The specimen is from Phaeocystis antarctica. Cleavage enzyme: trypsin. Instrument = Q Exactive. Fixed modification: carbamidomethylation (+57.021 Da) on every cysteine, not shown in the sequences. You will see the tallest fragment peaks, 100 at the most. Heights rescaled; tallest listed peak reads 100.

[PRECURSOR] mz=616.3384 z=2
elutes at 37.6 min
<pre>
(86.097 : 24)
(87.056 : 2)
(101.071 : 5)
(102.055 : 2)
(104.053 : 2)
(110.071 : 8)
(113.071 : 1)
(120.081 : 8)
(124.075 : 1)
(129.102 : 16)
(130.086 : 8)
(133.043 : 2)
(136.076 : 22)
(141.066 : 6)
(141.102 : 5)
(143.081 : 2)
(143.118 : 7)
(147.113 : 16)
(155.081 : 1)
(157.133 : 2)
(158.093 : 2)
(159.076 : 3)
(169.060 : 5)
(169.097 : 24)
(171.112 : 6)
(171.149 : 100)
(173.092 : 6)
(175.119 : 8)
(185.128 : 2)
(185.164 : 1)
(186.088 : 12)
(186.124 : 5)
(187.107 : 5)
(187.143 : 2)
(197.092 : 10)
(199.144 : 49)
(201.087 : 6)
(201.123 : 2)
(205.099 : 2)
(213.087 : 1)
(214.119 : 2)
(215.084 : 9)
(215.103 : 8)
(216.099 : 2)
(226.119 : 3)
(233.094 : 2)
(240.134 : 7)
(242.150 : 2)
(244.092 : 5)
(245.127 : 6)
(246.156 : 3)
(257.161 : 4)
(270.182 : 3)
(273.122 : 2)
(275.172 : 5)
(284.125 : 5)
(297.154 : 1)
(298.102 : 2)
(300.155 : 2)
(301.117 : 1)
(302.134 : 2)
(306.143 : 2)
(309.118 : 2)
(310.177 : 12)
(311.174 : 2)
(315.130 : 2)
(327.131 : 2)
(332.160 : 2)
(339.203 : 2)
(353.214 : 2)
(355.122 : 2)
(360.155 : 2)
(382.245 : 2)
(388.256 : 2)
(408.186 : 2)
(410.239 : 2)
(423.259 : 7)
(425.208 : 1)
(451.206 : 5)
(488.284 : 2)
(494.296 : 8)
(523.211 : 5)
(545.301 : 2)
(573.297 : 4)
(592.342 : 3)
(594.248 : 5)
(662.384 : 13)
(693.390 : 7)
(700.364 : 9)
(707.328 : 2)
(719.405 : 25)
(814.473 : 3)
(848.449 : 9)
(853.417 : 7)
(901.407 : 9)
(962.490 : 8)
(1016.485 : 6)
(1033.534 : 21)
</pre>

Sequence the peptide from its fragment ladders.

Charge 2+ and m/z 616.3384 put the neutral mass of the precursor at 1230.662 Da.

y ions read from the C-terminal end; the starting point is water plus a proton (19.018):
y1 147.113: +128.095 = K
y2 310.177: +163.064 = Y
y3 423.259: +113.082 = L/I
y4 494.296: +71.037 = A
y6 662.384: +168.088 = perhaps A + P (order unknown)
y7 719.405: +57.021 = G
y8 848.449: +129.044 = E
y9 962.490: +114.041 = N
y10 1033.534: +71.044 = A
From the end of the y ladder to the whole peptide (MH+): 198.14 = a mass that would fit V + V

b-ion ladder, read starting at the N-terminus, from a single proton (1.007):
b2 199.144: +198.137 = a mass that would fit V + V
b3 270.182: +71.038 = A

Sequence with mass gaps: (198.137 Da)ANEG(168.088 Da)ALYK. Mass does not tell L from I, so L stands for either.

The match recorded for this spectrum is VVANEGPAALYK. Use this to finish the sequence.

- VV: calculated 198.137, observed 198.137
- PA: calculated 168.090, observed 168.088
Whole peptide: calculated 1230.661 Da, measured 1230.662.

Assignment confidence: 0.99
Assigned peaks:
ion	m/z
a2	171.149
b2	199.144
y7	719.405
int. PA	169.097
immonium L/I	86.097
immonium Y	136.076
y10	1033.534
y1-H2O	129.102
y1	147.113
y6	662.384
y2	310.177
int. AN	186.088
y8	848.449
y9	962.490
y4	494.296
y1-NH3	130.086
int. PAA	240.134
y3	423.259
int. VA-CO	143.118
int. VA	171.112
int. NE	244.092
int. PA-CO	141.102
int. EGP	284.125
b3	270.182
int. GPA	226.119
int. AN-CO	158.093
int. ANE	315.130
int. AL	185.128
int. AA	143.081
immonium N	87.056
int. NE-CO	216.099
immonium E	102.055
int. AL-CO	157.133
int. GPAA	297.154
int. GP	155.081